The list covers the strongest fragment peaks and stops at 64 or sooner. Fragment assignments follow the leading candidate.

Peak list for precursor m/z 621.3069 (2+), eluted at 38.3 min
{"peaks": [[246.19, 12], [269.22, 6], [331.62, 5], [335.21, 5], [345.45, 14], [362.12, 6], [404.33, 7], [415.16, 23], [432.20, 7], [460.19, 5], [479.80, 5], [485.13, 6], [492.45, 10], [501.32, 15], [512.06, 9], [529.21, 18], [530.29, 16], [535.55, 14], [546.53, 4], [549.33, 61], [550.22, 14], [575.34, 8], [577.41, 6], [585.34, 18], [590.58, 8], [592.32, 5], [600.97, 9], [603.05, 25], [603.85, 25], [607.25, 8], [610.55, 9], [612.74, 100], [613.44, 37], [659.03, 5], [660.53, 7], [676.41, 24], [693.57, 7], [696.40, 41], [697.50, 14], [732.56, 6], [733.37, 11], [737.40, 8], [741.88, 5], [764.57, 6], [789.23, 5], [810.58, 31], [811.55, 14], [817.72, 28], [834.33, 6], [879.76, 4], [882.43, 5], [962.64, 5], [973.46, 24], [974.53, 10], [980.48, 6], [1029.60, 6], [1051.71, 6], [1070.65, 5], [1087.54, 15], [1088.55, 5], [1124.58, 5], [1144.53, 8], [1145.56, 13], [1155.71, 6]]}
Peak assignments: 246.19 y2, 269.22 b3, 404.33 a4, 415.16 b4-NH3, 432.20 b4, 492.45 y4, 529.21 b5-NH3, 549.33 y5, 550.22 y5 isotope, 612.74 precursor-H2O++, 696.40 y6, 697.50 y6 isotope, 733.37 b7-NH3, 810.58 y7, 811.55 y7 isotope, 973.46 y8, 974.53 y8 isotope, 1087.54 y9, 1088.55 y9 isotope, 1144.53 y10
Likeliest peptide: PGNYNFGFVAR
Probability: 99%
Alternatives: none found
PTMs: none; Calculated monoisotopic mass: 1240.5989 Da; Error: +0.3 ppm; Bond coverage: 8 of 10; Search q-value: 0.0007; Order taken from the database: F8-V9, A10-R11

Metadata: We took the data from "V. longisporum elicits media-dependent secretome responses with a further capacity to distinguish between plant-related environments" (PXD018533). The analysed material came from Verticillium longisporum. Sample details: strain: Vl43; material: culture supernatant (exoproteome); medium: simulated xylem medium; time: 4 days in test medium after 4 days pre-culture. Digest: trypsin. These are CID spectra acquired on LTQ Orbitrap Velos. MS2 resolution: low (0.5 m/z tolerance).